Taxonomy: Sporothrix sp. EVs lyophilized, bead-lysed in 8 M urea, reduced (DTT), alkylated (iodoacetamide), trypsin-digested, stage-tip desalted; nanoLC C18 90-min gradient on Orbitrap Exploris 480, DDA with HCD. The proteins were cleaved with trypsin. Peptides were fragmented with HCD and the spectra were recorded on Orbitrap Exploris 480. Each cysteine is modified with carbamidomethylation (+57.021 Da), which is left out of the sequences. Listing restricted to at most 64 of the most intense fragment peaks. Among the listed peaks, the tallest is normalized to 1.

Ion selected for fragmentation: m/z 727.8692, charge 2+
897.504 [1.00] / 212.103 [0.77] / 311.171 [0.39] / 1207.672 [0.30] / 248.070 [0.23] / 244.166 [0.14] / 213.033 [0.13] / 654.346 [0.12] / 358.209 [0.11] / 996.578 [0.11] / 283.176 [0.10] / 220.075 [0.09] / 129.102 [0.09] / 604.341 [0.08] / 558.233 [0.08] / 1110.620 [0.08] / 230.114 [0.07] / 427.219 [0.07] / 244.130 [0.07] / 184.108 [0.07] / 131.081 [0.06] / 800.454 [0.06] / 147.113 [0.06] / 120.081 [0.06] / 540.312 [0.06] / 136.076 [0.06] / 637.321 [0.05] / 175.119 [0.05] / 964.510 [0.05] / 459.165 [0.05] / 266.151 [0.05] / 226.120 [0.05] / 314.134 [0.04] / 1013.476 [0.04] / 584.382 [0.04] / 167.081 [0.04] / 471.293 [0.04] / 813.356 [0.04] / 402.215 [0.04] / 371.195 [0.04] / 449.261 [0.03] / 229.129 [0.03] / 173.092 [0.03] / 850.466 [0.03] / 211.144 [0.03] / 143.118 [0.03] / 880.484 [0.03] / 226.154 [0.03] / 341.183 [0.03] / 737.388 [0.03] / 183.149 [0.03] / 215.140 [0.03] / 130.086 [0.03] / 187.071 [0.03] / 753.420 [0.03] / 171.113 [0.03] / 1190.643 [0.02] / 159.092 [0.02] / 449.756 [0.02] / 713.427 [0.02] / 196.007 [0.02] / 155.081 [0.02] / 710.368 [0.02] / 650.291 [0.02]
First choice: SCPNVPSELLNPK
Match probability: 99%
Other possibilities: none close
Modified residues: only the fixed ones
Chemical formula: C62H103N17O21S
Precursor mass error: +0.2 ppm
Share of listed intensity explained: 74%
From protein: Phosphoenolpyruvate carboxykinase (ATP) (PCK1, A0ABP0D2S4)
Fragment assignments:
m/z 147.113: y1
m/z 244.166: y2
m/z 358.209: y3
m/z 471.293: y4
m/z 584.382: y5
m/z 713.427: y6
m/z 800.454: y7
m/z 897.504: y8
m/z 449.261: y8(2+)
m/z 996.578: y9
m/z 1110.620: y10
m/z 1207.672: y11
m/z 604.341: y11(2+)
m/z 248.070: b2
m/z 459.165: b4
m/z 558.233: b5
m/z 129.102: y1-H2O
m/z 130.086: y1-NH3
m/z 226.154: y2-H2O
m/z 341.183: y3-NH3
m/z 880.484: y8-NH3
m/z 1190.643: y11-NH3
m/z 220.075: a2
m/z 184.108: internal-PN-CO
m/z 212.103: internal-PN
m/z 311.171: internal-PNV
m/z 314.134: internal-PSE
m/z 427.219: internal-PSEL
m/z 654.346: internal-PSELLN